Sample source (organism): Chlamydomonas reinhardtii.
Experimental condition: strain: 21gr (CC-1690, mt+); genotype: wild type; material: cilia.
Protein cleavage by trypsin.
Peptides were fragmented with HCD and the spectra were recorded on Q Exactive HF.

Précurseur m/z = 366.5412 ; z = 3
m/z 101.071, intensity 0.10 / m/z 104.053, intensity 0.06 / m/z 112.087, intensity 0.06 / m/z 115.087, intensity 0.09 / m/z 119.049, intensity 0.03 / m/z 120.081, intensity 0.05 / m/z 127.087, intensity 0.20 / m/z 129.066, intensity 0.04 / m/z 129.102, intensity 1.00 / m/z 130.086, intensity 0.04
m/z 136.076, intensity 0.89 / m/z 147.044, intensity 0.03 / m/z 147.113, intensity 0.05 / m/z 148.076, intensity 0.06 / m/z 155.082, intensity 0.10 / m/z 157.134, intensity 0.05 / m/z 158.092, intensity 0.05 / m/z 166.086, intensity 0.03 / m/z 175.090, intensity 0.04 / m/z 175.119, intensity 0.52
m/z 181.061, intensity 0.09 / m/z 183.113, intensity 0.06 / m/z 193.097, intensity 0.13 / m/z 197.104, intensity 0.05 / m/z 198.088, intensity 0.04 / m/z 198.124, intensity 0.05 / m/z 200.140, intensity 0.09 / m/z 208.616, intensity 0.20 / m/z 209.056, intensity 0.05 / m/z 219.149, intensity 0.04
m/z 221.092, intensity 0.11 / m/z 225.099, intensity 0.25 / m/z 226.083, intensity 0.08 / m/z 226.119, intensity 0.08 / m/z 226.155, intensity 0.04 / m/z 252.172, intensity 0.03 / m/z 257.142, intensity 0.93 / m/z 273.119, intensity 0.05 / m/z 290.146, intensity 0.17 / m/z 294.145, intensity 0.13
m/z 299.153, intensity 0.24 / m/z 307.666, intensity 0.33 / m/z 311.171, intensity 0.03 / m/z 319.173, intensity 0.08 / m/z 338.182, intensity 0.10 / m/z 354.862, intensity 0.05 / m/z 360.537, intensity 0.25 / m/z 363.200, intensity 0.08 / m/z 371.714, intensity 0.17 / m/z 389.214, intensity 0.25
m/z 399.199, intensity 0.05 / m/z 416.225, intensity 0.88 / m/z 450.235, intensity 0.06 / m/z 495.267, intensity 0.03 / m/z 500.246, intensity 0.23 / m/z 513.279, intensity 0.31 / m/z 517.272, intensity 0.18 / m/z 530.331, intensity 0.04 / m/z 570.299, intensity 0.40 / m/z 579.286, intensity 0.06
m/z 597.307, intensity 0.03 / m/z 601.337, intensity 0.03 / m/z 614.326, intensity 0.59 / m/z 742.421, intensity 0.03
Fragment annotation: {"101.071": "a1", "112.087": "immonium R-NH3", "158.092": "y1-NH3", "175.119": "y1", "225.099": "b2-H2O", "226.083": "b2-NH3", "273.119": "y2-NH3", "290.146": "y2", "299.153": "y5-NH3 2+", "307.666": "y5 2+", "338.182": "b3-H2O", "360.537": "precursor-H2O 3+", "363.200": "y6-NH3 2+", "371.714": "y6 2+", "389.214": "y3", "500.246": "y4-NH3", "517.272": "y4", "614.326": "y5", "742.421": "y6"}
Best hit: QNIKPQVDR
Conf.: 99%
Calculated monoisotopic mass: 1096.5989 Da | Precursor mass error: +2.6 ppm | Matched intensity: 35% | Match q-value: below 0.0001 | Protein's organism: Chlamydomonas reinhardtii | Order not shown by the fragments: Q1-I3